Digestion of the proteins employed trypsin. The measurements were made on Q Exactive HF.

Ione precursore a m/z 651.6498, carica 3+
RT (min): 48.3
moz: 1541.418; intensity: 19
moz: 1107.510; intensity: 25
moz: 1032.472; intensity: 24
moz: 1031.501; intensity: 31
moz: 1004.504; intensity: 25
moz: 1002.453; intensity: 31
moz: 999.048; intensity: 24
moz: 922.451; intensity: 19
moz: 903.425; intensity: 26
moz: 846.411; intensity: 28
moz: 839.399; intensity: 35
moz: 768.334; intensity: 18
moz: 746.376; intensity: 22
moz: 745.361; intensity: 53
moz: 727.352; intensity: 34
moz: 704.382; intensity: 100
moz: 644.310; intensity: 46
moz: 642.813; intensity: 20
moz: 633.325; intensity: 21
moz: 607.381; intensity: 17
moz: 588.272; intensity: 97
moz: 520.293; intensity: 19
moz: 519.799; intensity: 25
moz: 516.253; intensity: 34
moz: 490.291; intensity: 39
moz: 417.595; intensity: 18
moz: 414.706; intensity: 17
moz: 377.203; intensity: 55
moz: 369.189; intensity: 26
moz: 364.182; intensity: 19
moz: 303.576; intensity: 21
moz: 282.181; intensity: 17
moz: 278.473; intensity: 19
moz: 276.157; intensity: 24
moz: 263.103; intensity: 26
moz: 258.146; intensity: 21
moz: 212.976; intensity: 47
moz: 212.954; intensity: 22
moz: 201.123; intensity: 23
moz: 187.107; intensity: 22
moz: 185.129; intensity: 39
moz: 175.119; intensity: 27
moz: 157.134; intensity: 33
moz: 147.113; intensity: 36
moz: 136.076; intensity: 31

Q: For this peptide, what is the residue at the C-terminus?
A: Lysine (K)

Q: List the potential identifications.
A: {"RPDFQTTGQW(diox)DVITEK": "good, 90%"}

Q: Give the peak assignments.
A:
704.38,y6
377.20,y3
745.36,b6
644.31,b5
490.29,y4
147.11,y1
839.40,b14++
516.25,b4
727.35,b6-H2O
1031.50,b9
846.41,b7
369.19,b3
263.10,DF internal
903.43,b8
276.16,y2
258.15,y2-H2O
922.45,y7
364.18,b6-H2O++
414.71,b7-H2O++

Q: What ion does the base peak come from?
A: The signal at m/z 704.382 is annotated y6: the last 6 residues (DVITEK), charge 1+.

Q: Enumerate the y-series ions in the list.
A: y1, y2, y3, y4, y6 and y7.

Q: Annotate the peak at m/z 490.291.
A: The signal at m/z 490.291 corresponds to y4, namely the last 4 residues (ITEK), charge 1+.